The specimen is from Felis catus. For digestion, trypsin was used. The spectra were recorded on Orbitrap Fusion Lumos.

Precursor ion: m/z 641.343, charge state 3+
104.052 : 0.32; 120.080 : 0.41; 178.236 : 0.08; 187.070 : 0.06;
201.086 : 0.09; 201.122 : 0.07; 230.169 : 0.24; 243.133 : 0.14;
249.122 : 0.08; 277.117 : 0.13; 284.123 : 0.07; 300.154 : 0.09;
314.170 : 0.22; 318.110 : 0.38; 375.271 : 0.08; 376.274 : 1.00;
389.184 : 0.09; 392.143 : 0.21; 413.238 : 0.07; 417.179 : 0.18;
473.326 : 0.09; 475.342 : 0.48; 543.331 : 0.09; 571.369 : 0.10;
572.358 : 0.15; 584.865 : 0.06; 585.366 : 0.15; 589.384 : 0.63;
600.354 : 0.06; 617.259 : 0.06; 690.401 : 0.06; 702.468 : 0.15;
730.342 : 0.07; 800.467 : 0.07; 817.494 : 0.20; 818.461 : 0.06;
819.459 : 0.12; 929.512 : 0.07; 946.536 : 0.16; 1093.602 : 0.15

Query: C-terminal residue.
That is lysine (K).

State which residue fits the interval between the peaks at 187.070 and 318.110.
It works out to 131.040, which fits methionine (M) (residue mass 131.040).

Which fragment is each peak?
y1 376.274 | y3 589.384 | y2 475.342 | imm F 120.080 | b3 318.110 | imm M 104.052 | intact tag 230.169 | int(IEA) 314.170 | int(FED) 392.143 | y5 817.494 | b4 417.179 | y6 946.536 | y7 1093.602 | y3-17 572.358 | y4 702.468 | int(IE) 243.133 | int(FE) 277.117 | a4 389.184 | int(EA) 201.086 | int(EAV) 300.154 | int(FE-28) 249.122 | y5-17 800.467 | int(VIEA) 413.238 | y6-17 929.512 | b7 730.342 | b2 187.070

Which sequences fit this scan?
ADMVIEAVFEDLNVK(tmt)
P(correct): 0.99

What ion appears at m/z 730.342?
m/z 730.342 corresponds to b7, i.e. the first 7 residues (ADMVIEA), charge 1+.

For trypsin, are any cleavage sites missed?
Zero.

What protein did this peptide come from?
enoyl-CoA hydratase (HADHA, A0ABI7XMS2), residues 441 to 455.

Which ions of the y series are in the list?
y1, y2, y3, y4, y5, y6 and y7.